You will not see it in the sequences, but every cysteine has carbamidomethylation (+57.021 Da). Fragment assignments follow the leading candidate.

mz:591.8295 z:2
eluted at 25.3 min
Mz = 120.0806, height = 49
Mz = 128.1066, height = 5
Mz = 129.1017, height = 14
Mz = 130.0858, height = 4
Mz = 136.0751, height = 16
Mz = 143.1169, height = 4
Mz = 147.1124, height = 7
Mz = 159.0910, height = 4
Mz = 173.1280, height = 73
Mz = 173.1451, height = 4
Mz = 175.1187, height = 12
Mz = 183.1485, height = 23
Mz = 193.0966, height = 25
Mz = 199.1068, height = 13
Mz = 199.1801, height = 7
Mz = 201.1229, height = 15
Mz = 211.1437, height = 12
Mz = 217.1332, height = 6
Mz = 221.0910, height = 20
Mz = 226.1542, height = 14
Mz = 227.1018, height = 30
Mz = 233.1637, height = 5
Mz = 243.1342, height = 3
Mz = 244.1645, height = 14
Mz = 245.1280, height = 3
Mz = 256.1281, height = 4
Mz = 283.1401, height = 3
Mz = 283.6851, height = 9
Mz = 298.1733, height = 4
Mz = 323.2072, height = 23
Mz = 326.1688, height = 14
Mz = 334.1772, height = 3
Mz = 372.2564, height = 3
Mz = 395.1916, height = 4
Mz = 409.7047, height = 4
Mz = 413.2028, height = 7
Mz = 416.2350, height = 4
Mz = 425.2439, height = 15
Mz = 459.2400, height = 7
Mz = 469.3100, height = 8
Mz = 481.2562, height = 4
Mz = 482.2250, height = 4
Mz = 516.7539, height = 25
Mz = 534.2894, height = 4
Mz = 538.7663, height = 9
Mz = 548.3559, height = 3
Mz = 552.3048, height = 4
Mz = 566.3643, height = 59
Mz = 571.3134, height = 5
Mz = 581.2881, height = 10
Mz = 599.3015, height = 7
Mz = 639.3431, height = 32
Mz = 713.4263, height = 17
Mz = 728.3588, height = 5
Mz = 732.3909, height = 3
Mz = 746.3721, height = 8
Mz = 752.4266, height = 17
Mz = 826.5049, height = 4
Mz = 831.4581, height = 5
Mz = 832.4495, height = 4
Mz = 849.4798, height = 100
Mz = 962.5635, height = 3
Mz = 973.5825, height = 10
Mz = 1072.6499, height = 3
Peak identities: 175.1187 = y1 +R; 639.3431 = y5; 752.4266 = y6 +L; 849.4798 = y7 +P; 425.2439 = y7++; 962.5635 = y8 +I; 221.0910 = b2 +GY; 334.1772 = b3 +I; 732.3909 = b7; 832.4495 = y7-NH3; 416.2350 = y7-H2O++; 193.0966 = a2; 298.1733 = int. PLS; 136.0751 = imm(Y)
Interpretation: GYIPLSTYLR
How sure: near certain
Modified residues: none; Error: -0.0 ppm; Intensity explained: 31%

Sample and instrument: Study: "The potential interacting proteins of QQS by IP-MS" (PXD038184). Organism(s): Arabidopsis thaliana. The sample: material: anthers; time: flower stage 12-15; extract: immunoprecipitate. The sample was digested using trypsin. The peptide ions were fragmented by HCD; the mass spectrometer was LTQ.